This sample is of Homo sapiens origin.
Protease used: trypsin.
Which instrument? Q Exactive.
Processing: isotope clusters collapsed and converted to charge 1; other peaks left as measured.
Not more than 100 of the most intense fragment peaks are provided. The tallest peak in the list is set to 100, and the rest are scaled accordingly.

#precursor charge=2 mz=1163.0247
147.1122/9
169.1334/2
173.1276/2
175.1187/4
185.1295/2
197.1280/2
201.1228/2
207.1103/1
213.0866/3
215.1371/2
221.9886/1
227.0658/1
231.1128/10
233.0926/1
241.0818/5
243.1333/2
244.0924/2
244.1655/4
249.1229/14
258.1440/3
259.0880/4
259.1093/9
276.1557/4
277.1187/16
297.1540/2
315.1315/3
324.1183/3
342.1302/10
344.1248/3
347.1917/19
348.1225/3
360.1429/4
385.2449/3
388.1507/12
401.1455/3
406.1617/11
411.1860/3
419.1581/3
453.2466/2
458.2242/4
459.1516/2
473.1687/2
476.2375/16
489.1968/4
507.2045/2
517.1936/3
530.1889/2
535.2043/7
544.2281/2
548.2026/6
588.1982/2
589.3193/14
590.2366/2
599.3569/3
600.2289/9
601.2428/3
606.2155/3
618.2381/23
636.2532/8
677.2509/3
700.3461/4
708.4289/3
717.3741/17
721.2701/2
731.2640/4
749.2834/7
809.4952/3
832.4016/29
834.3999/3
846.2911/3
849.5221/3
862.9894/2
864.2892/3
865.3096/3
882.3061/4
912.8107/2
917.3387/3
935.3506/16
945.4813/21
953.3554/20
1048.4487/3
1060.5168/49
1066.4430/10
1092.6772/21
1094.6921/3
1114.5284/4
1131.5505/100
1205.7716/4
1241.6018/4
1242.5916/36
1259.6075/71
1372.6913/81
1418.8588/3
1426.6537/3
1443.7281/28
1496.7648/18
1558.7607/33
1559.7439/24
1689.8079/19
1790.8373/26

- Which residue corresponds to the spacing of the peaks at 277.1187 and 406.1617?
  Here the gap is 129.0430, a match for glutamate (E) with its residue mass of 129.0426.

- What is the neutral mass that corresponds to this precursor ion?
  Subtract 1.00728 from the m/z and multiply the result by 2: 2324.035 Da.

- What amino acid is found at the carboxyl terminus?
  Lysine [K].

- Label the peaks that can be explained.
  147.11 → y1 +K
276.16 → y2 +E
347.19 → y3 +A
476.24 → y4 +E
589.32 → y5 +L
717.37 → y6 +Q
832.40 → y7 +D
945.48 → y8 +I
1060.52 → y9 +D
1131.55 → y10 +A
1259.61 → y11 +Q
1372.69 → y12 +L
1443.73 → y13 +A
1558.76 → y14 +D
1689.81 → y15 +M
1790.84 → y16 +T
277.12 → b2 +EF
406.16 → b3 +E
535.20 → b4 +E
636.25 → b5 +T
882.31 → b7 +MD
953.36 → b8 +A
1066.44 → b9 +L
258.14 → y2-18
458.22 → y4-18
700.35 → y6-17
1114.53 → y10-17
1241.60 → y11-18
1242.59 → y11-17
259.11 → b2-18
388.15 → b3-18
517.19 → b4-18
618.24 → b5-18
749.28 → b6-18
935.35 → b8-18
249.12 → a2
507.20 → a4
185.13 → AL internal
215.14 → LE-28 internal
243.13 → LE internal
244.09 → DQ internal
315.13 → QAD internal
342.13 → EET-18 internal
348.12 → TMD internal
360.14 → EET internal
419.16 → TMDA internal

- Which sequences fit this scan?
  {"EFEETMDALQADIDQLEAEK": "99%"}